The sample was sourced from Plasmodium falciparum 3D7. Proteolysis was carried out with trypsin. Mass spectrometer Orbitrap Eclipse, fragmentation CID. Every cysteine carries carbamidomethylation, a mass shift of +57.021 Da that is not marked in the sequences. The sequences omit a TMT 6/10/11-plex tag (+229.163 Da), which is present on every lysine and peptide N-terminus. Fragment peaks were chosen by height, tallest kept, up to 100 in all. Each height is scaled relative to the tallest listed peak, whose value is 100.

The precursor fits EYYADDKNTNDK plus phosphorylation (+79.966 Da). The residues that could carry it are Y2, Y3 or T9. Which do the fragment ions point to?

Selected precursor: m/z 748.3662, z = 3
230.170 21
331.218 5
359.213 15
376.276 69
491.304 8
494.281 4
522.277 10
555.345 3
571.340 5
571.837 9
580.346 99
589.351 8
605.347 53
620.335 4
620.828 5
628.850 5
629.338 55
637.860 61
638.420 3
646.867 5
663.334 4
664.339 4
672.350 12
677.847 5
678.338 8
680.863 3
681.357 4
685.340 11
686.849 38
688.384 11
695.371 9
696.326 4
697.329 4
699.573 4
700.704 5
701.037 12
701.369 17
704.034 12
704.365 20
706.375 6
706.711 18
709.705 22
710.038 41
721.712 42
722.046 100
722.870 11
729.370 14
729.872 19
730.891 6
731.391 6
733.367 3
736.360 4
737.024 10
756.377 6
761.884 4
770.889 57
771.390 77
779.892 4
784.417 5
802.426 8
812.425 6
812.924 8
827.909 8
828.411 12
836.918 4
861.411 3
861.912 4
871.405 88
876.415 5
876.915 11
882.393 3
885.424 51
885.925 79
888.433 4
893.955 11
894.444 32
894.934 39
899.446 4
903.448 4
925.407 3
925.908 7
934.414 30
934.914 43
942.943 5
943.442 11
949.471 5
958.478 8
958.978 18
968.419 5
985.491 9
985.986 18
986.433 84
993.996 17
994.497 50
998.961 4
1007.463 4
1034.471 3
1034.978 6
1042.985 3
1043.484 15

The modified residue is T9: EYYADDKNT(ph)NDK. A modification at T9 accounts for y6^2+ at 629.338, b5 at 871.405 and b6 at 986.433, whereas one at Y3 does not. Judged by y6^2+ at 629.338, b5 at 871.405 and b6 at 986.433, the fit is to T9 and not to Y2.

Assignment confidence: 99%
Fragment ions: cleaved tag at 230.170 | a1 at 331.218 | b1 at 359.213 | y1 at 376.276 | y2 at 491.304 | a2 at 494.281 | b2 at 522.277 | y6-H3PO4^2+ at 580.346 | y3 at 605.347 | y6-H2O^2+ at 620.335 | y6-NH3^2+ at 620.828 | y6^2+ at 629.338 | y7-H3PO4^2+ at 637.860 | b7^2+ at 672.350 | y7-H2O^2+ at 677.847 | y7-NH3^2+ at 678.338 | b3 at 685.340 | y7^2+ at 686.849 | y4-H3PO4 at 688.384 | y8-H3PO4^2+ at 695.371 | b8^2+ at 729.370 | b8^2+ isotope at 729.872 | y9-H3PO4^2+ at 730.891 | y9-H3PO4^2+ isotope at 731.391 | b4 at 756.377 | b9-H3PO4^2+ at 770.889 | b9-H3PO4^2+ isotope at 771.390 | y5-H3PO4 at 802.426 | y10-H3PO4^2+ at 812.425 | y10-H3PO4^2+ isotope at 812.924 | b10-H3PO4^2+ at 827.909 | b10-H3PO4^2+ isotope at 828.411 | y10^2+ at 861.411 | y10^2+ isotope at 861.912 | b5 at 871.405 | y5-H2O at 882.393 | b11-H3PO4^2+ at 885.424 | b11-H3PO4^2+ isotope at 885.925 | y11-H3PO4^2+ at 893.955 | b11-H2O^2+ at 925.407 | b11-NH3^2+ at 925.908 | b11^2+ at 934.414 | b11^2+ isotope at 934.914 | y11^2+ at 942.943 | b6-H2O at 968.419 | b6 at 986.433